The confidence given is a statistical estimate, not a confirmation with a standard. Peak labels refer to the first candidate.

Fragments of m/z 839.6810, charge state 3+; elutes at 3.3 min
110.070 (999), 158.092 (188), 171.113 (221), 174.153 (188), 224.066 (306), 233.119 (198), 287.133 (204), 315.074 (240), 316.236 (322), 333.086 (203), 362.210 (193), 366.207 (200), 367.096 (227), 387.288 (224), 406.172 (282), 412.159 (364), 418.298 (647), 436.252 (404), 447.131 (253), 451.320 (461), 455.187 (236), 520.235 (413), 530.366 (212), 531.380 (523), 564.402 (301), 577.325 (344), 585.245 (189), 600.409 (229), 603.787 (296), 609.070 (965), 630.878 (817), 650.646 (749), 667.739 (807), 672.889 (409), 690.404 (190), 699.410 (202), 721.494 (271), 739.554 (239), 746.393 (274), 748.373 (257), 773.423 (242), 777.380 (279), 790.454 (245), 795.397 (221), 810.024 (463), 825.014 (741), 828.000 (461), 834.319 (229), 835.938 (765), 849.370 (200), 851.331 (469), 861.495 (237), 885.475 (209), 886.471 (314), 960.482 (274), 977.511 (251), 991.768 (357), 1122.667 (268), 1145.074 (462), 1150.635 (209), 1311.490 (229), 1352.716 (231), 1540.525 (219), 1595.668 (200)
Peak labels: {"520.235": "y4", "851.331": "y7 +SDE", "1311.490": "y11", "1540.525": "y13 +ND", "418.298": "b1 +[TMTpro]-L", "531.380": "b2 +L", "977.511": "b6", "158.092": "y1-NH3", "834.319": "y7-NH3", "960.482": "b6-NH3"}
Top candidate: [TMTpro]-LLC[Carbamidomethyl]NGDNDC[Carbamidomethyl]GDQSDEANC[Carbamidomethyl]R - probable, 90%
Formula: C89[13C]7H154N30[15N]2O41S3 | Calculated mass: 2516.0287 Da | Bonds covered: 6 of 18 | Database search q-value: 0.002 | Source protein: Complement component C8 beta chain (C8B, P07358) | Order not shown by the fragments: C3-D6, N7-D8, C9-Q12, S13-E15, A16-R19

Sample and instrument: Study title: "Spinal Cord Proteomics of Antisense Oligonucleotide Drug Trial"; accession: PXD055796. Sample organism: Homo sapiens. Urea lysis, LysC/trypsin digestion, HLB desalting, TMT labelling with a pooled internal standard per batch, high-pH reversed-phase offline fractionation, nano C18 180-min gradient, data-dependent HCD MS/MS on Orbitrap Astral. Experimental condition: run type: fraction series; material: spinal cord tissue; extract: high-pH reversed-phase peptide fraction; fraction: 23. Digested with trypsin. The fragmentation method was HCD, and the measurements were made on Orbitrap Astral.